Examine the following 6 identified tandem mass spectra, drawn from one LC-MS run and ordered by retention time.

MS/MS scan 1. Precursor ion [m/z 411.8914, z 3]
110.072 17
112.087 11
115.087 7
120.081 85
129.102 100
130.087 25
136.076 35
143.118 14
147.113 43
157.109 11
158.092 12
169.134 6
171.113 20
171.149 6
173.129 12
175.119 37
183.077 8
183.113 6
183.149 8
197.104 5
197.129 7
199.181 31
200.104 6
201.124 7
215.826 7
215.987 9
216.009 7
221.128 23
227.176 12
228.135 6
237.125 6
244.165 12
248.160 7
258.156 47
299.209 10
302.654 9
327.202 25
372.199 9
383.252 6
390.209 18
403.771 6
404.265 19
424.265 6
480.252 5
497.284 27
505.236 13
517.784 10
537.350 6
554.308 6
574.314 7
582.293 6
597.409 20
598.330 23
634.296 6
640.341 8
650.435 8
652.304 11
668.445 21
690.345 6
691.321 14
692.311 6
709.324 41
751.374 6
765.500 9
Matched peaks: y1 (147.11) | y2 (248.16) | y9(2+) (517.78) | b2 (200.10) | y1-H2O (129.10) | y1-NH3 (130.09) | b2-NH3 (183.08) | imm. R-NH3 (112.09) | imm. F (120.08)
Candidate: AQGRPLTDFTK
Posterior probability: 0.90
Other candidates: n/a
Matched intensity: 29%; Taxon: Brachypodium distachyon; Order taken from the database: A1-Q2, G3-F9

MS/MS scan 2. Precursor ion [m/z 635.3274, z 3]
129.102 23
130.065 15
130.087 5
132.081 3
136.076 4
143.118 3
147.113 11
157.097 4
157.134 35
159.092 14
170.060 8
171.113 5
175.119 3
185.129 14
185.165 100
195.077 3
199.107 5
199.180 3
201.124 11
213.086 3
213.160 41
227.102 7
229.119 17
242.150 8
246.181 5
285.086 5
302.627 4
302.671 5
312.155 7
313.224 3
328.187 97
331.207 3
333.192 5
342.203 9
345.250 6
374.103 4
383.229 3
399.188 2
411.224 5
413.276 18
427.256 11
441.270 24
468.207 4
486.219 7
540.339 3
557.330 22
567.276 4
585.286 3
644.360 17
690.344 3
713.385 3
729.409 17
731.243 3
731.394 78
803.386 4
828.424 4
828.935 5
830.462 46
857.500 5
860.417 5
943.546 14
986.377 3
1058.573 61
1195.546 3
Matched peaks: y1 (175.12) | y3 (331.21) | y7 (729.41) | y8 (857.50) | y16(2+) (860.42) | b2 (185.13) | b3 (242.15) | y16-CH4SO(2+) (828.42) | a2 (157.13)
Candidate: ALGVEM[Oxidation]DLSDKPMGLGVR
Posterior probability: 0.90
Other candidates: n/a
Matched intensity: 11%; Taxon: Brachypodium distachyon; Order taken from the database: A1-L2, V4-D10, P12-L15, G16-V17

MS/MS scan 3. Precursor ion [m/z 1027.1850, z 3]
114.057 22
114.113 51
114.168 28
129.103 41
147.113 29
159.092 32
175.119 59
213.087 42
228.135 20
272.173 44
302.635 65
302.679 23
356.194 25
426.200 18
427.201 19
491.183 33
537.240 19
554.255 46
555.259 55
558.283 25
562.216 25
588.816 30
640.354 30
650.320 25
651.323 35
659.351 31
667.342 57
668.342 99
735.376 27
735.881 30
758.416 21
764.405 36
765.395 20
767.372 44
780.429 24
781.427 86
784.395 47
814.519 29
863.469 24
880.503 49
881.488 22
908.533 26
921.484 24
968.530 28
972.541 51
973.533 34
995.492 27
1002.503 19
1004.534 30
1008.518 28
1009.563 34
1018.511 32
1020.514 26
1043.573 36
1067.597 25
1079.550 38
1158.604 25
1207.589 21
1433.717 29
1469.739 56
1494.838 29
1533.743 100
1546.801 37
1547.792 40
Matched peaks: y1 (175.12) | y2 (272.17) | y8 (972.54) | y9 (1043.57) | y10 (1158.60) | y13 (1533.74) | y13(2+) (767.37) | b11 (1020.51) | b14 (1433.72) | b15 (1546.80) | y8-CH4SO (908.53) | y13-CH4SO (1469.74) | y13-CH4SO(2+) (735.38) | b11-H2O (1002.50) | b15-NH3(2+) (765.40) | internal-PDYDA (562.22) | imm. W (159.09) | y13-CH4SO(2+)+i (735.88) | b15+i (1547.79)
Candidate: EGAPTAVSHGLWLNIPDYDAPTQM[Oxidation]VKPR
Posterior probability: 0.90
Other candidates: n/a
Matched intensity: 32%; Taxon: Brachypodium distachyon; Order taken from the database: E1-L11, W12-N14, P16-Y18, P21-K26

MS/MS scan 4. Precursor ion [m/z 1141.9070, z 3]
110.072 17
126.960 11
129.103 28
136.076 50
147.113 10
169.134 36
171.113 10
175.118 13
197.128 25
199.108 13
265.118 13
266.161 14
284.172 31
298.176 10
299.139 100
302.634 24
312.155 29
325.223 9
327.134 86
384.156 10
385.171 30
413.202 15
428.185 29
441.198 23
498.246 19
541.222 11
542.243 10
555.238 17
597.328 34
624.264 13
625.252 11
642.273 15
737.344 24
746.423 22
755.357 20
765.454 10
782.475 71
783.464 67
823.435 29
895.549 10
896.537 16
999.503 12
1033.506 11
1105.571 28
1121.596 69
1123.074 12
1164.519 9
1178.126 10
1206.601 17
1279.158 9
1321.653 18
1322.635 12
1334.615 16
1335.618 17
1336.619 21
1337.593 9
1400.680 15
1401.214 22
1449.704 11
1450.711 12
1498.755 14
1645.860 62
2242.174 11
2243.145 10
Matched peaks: y1 (147.11) | y2 (284.17) | y6 (746.42) | y9 (1105.57) | y10 (1206.60) | y11 (1321.65) | y14 (1645.86) | y14(2+) (823.44) | y20 (2242.17) | y20(2+) (1121.60) | y21(2+) (1178.13) | y25(2+) (1400.68) | y27(2+) (1498.76) | b2 (327.13) | b3 (428.19) | y1-H2O (129.10) | y2-H2O (266.16) | b10-H2O (1164.52) | a2 (299.14) | internal-PV-CO (169.13) | internal-TP-CO (171.11) | internal-PV (197.13) | internal-TP (199.11) | internal-YT (265.12) | internal-TPV (298.18) | internal-PVD (312.16) | internal-PVK (325.22) | internal-PTGE (385.17) | internal-TPVD (413.20) | internal-PVDE (441.20) | internal-PVDEN (555.24) | internal-PTGEIV (597.33) | internal-PVDENS (642.27) | imm. H (110.07) | imm. Y (136.08)
Candidate: YYTPVDENSIPTGEIVPVKDTPFDFTTLHK
Posterior probability: 0.90
Other candidates: n/a
Matched intensity: 65%; Taxon: Brachypodium distachyon; Order taken from the database: P4-V5, D6-S9, P11-V16, P17-K19, P22-D24, F25-L28

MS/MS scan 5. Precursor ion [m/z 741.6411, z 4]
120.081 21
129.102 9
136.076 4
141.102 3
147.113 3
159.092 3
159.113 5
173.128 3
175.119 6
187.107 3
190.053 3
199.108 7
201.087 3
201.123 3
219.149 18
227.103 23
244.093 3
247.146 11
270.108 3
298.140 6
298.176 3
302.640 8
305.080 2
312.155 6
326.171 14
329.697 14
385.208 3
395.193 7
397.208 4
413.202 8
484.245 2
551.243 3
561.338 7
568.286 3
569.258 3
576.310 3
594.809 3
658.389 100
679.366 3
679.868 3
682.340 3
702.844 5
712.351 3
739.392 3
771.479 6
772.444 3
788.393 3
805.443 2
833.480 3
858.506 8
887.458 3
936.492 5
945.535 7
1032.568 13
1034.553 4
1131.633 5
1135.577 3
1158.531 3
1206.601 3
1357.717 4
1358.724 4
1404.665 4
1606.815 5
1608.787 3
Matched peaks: y1 (175.12) | y5 (561.34) | y6 (658.39) | y6(2+) (329.70) | y7 (771.48) | y8 (858.51) | y9 (945.54) | y10 (1032.57) | y11 (1131.63) | y13 (1357.72) | y13(2+) (679.37) | b2 (247.15) | b6 (576.31) | b8 (772.44) | b9 (887.46) | b11 (1135.58) | b11(2+) (568.29) | b12 (1206.60) | b16 (1606.82) | b12-H2O(2+) (594.81) | b14-H2O (1404.67) | b14-H2O(2+) (702.84) | a2 (219.15) | internal-VS-CO (159.11) | internal-SI-CO (173.13) | internal-VS (187.11) | internal-PE-CO (199.11) | internal-AE (201.09) | internal-SI (201.12) | internal-PE (227.10) | internal-APE (298.14) | internal-SIP (298.18) | internal-PVD (312.16) | internal-PEV (326.17) | internal-SSIP (385.21) | internal-APEV (397.21) | internal-PEVS (413.20) | imm. F (120.08) | y13(2+)+i (679.87) | y13+i (1358.72)
Candidate: VFSGGKPVDFTAESIAPEVSSSIPSSLVR
Posterior probability: 0.99
Other candidates: n/a
Matched intensity: 80%; Taxon: Brachypodium distachyon; Order taken from the database: V1-F2, S3-K6, P7-V8, F10-T11, E13-A16, P17-E18, S25-V28

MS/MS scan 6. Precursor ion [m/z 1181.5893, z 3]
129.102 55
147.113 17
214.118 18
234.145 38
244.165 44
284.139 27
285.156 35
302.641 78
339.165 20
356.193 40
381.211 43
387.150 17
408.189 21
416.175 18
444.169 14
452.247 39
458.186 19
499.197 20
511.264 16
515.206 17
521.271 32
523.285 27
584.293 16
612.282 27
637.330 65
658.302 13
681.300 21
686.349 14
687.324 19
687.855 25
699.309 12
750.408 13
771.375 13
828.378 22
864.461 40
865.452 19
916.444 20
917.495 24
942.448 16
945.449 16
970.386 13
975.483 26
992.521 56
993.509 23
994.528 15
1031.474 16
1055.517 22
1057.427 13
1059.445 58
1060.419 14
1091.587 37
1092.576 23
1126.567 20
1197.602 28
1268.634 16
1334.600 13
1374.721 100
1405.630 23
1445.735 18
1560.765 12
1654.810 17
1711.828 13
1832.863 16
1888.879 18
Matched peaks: y1 (147.11) | y2 (234.15) | y3 (381.21) | y4 (452.25) | y5 (523.29) | y6 (637.33) | y7 (750.41) | y8 (864.46) | y9 (992.52) | y10 (1091.59) | y12 (1374.72) | y12(2+) (687.86) | y13 (1445.74) | y14 (1560.77) | y17(2+) (916.44) | y18 (1888.88) | b3 (285.16) | b4 (356.19) | b6 (584.29) | b9 (942.45) | b10 (1055.52) | b11 (1126.57) | b12 (1197.60) | b13 (1268.63) | b16(2+) (771.38) | b17 (1654.81) | b18 (1711.83) | y9-NH3 (975.48) | b4-NH3 (339.17) | a2 (129.10) | internal-AAA (214.12) | internal-PW (284.14) | internal-PSSD (387.15) | internal-PSSDA (458.19) | internal-PWVQ (511.26)
Candidate: VGQAIDKDDLAAAGDTLGPSSDAPWVQNINAAFSK
Posterior probability: 0.99
Other candidates: n/a
Matched intensity: 60%; Taxon: Brachypodium distachyon; Order taken from the database: V1-Q3, I5-D6, K7-D9, G14-T16, P19-S21, P24-W25

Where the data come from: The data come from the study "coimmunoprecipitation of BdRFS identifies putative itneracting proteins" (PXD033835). The sample was taken from Brachypodium distachyon. The sample: material: leaf; health: healthy; extract: co-immunoprecipitation eluate, in-gel trypsin digest. For digestion, trypsin was used. Instrument = Q Exactive HF; fragmentation = HCD.